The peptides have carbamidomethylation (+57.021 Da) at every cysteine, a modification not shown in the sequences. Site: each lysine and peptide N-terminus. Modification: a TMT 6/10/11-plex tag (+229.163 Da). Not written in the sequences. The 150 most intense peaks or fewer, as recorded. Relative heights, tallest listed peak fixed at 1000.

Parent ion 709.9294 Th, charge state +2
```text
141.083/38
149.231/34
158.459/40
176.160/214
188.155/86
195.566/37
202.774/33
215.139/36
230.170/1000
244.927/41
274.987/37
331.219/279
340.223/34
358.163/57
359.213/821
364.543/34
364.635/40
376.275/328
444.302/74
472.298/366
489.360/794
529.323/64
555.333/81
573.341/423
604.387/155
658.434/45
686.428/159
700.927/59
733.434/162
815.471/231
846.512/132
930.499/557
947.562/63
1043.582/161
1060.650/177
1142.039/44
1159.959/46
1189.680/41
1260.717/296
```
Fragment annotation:
* 376.28 = y1 +K
* 489.36 = y2 +L
* 604.39 = y3 +D
* 733.43 = y4 +E
* 846.51 = y5 +L
* 947.56 = y6 +T
* 1060.65 = y7 +L
* 359.21 = b1 +E
* 472.30 = b2 +L
* 573.34 = b3 +T
* 686.43 = b4 +L
* 815.47 = b5 +E
* 930.50 = b6 +D
* 1043.58 = b7 +L
* 555.33 = b3-H2O
* 331.22 = a1
* 444.30 = a2
* 658.43 = a4
* 700.93 = precursor-H2O++
* 215.14 = internal LT
* 358.16 = internal LED
* 230.17 = whole tag
Putative peptide: ELTLEDLK (prob. 0.99)
Precursor error: +0.6 ppm | Matched intensity: 84% | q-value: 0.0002 | Protein match: Monocyte differentiation antigen CD14 (CD14, P08571) | Residues whose order the peaks leave open: none

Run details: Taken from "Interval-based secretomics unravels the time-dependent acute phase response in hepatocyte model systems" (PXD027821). Biological source: Homo sapiens. enzyme=trypsin. For these measurements the instrument was Q Exactive.